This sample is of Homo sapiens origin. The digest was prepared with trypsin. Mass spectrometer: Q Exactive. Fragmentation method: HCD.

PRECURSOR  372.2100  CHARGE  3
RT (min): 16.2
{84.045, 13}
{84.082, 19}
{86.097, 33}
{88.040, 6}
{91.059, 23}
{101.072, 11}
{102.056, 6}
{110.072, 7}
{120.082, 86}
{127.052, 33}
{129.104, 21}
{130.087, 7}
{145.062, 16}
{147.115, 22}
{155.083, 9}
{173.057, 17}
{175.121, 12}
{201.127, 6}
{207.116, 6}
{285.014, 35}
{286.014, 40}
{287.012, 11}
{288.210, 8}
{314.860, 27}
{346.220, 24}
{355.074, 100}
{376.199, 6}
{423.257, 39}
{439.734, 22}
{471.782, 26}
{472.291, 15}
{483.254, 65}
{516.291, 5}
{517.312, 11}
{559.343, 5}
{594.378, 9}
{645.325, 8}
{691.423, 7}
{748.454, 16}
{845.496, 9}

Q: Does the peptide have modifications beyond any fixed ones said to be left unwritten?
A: No, none to report.

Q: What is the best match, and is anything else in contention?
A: GDPPGPPRPPK (confidence 0.99)

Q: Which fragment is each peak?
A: 147.115 = y1, 594.378 = y5, 691.423 = y6, 346.220 = y6++, 748.454 = y7, 845.496 = y8, 423.257 = y8++, 471.782 = y9++, 314.860 = y9+++, 173.057 = b2, 129.104 = y1-H2O, 130.087 = y1-NH3, 145.062 = a2, 84.082 = immonium K-NH3, 88.040 = immonium D